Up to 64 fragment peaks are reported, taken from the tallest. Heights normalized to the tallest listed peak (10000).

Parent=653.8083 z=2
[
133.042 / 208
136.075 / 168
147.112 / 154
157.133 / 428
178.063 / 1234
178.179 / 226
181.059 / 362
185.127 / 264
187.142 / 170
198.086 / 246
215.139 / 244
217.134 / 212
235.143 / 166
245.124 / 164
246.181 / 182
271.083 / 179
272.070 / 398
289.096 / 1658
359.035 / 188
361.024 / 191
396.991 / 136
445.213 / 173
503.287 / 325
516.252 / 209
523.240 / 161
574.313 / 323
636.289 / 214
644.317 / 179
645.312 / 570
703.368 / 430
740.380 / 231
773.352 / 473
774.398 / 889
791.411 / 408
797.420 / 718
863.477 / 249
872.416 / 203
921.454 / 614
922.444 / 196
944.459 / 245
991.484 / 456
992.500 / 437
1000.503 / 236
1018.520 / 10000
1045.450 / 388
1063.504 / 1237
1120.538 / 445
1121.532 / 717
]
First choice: C(cam)QPFAEAGAEVK - 0.99
Formula: C56H87N15O19S; Precursor error: -0.2 ppm; Share of listed intensity explained: 56%; Protein match: Cytokine-like nuclear factor N-PAC (Ndf, Q8T079); Protein positions: 351-362; Protein's organism: Drosophila melanogaster
Explained peaks: 133.042 is a1; 147.112 is y1; 246.181 is y2; 271.083 is b2-H2O; 272.070 is b2-NH3; 289.096 is b2; 503.287 is y5; 574.313 is y6; 703.368 is y7; 774.398 is y8; 921.454 is y9; 1000.503 is y10-H2O; 1018.520 is y10

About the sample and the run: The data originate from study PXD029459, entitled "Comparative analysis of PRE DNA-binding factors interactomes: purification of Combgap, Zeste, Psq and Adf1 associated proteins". Organism(s): Drosophila melanogaster. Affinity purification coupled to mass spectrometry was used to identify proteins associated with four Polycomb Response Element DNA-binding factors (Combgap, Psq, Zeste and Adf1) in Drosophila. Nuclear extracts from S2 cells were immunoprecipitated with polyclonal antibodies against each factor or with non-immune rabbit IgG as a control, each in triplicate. Sample conditions: strain: S2 cells; material: nuclear extract; extract: immunoprecipitation eluate. The proteins were cleaved with trypsin. Instrument: Orbitrap Fusion Lumos.